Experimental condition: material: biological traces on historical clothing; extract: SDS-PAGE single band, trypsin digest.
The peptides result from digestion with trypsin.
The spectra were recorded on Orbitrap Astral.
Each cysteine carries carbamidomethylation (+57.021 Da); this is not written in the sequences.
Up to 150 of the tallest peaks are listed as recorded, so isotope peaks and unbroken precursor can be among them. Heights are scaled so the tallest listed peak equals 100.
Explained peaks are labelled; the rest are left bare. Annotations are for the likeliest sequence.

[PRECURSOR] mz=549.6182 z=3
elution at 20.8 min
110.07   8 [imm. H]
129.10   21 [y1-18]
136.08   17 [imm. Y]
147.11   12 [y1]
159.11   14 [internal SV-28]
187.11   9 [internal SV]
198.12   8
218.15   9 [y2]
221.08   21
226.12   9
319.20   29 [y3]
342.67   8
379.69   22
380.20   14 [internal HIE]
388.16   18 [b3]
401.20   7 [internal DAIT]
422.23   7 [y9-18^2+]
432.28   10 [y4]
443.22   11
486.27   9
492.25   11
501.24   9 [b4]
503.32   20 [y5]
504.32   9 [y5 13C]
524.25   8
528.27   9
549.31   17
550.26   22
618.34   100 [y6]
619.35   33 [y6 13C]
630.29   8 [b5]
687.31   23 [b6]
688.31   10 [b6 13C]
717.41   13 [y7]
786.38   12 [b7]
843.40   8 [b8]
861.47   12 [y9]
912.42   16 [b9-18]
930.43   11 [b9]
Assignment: YSHIEGVGSVDAITAK - 99%
Molecular formula: C72H115N19O25
Share of listed intensity explained: 75%
Cleavages seen: 13 of 15
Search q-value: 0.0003